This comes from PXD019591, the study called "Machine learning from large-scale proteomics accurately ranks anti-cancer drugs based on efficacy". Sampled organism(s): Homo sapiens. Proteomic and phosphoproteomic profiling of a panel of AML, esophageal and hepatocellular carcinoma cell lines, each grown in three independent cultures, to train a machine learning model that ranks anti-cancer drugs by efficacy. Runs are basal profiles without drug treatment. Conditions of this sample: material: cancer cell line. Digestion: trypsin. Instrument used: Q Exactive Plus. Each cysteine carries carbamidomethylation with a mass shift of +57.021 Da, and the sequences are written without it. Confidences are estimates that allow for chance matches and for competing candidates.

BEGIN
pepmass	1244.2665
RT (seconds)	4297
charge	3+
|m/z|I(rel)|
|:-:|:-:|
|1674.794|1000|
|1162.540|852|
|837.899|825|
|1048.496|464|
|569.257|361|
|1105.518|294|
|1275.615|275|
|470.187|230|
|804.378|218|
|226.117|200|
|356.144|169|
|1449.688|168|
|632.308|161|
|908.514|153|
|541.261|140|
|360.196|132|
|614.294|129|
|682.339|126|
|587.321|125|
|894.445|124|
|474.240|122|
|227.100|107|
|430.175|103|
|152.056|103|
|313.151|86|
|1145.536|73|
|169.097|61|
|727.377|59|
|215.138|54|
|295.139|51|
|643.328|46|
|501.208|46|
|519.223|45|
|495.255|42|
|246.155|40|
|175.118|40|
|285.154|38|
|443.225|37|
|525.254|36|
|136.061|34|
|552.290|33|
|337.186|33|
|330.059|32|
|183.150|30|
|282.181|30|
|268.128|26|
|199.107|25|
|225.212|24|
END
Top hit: ASATGMIIMDGVEVPEENVLPGASSLGGPFGCLNNAR [0.90]
PTMs: only the fixed ones
Elemental formula: C158H256N44O54S3
Theoretical neutral mass: 3729.7801 Da
Precursor error: -0.6 ppm
Bonds covered: 14 of 36
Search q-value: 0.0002
Taxon: Homo sapiens
Precursor neutral mass: 3729.778 Da
Order not shown by the fragments: A1-M6, I8-V19, P21-A23, G28-F30, G31-C32
Explained peaks: 175.118: y1 | 246.155: y2 | 360.196: y3 | 474.240: y4 | 587.321: y5 | 804.378: y7 | 1105.518: y10 | 1162.540: y11 | 1275.615: y12 | 1449.688: y14 | 1674.794: y17 | 837.899: y17^2 | 894.445: y18^2 | 519.223: b6 | 632.308: b7 | 313.151: b4-18 | 501.208: b6-18 | 614.294: b7-18 | 727.377: b8-18 | 199.107: int(PE-28) | 226.117: int(PGA) | 227.100: int(PE) | 356.144: int(PEE) | 470.187: int(PEEN) | 569.257: int(PEENV) | 682.339: int(PEENVL)